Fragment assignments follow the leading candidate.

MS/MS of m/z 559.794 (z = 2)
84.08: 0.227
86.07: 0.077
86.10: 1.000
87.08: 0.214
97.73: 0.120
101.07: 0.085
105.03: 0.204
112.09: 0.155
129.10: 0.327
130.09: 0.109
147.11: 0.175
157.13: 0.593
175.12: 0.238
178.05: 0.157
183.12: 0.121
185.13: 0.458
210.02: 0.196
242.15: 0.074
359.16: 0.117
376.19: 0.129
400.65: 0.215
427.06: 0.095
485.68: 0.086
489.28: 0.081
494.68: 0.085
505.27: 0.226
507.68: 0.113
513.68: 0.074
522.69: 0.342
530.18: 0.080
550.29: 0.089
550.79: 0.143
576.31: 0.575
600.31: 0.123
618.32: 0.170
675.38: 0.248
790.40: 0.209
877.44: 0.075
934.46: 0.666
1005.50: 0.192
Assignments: 86.10 [immonium L/I]; 934.46 [y10]; 157.13 [a2]; 576.31 [y6]; 185.13 [b2]; 675.38 [y7]; 175.12 [y1]; 505.27 [y5]; 790.40 [y8]; 1005.50 [y11]; 112.09 [immonium R-NH3]; 550.79 [precursor-H2O 2+]; 877.44 [y9]; 242.15 [b3]
ID: LAGSDVATASAR
Confidence in the match: very strong
Modifications: none | Cleavages seen: 8 of 11 | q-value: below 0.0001 | Organism: Arabidopsis thaliana | Neutral mass: 1117.573 Da | Order taken from the database: T8-A11

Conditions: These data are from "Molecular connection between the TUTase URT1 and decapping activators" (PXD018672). Derived from Arabidopsis thaliana. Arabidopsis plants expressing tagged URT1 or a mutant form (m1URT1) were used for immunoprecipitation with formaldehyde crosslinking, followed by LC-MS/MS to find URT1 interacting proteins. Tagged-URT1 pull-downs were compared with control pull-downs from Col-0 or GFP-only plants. Peptides were generated by digestion with trypsin.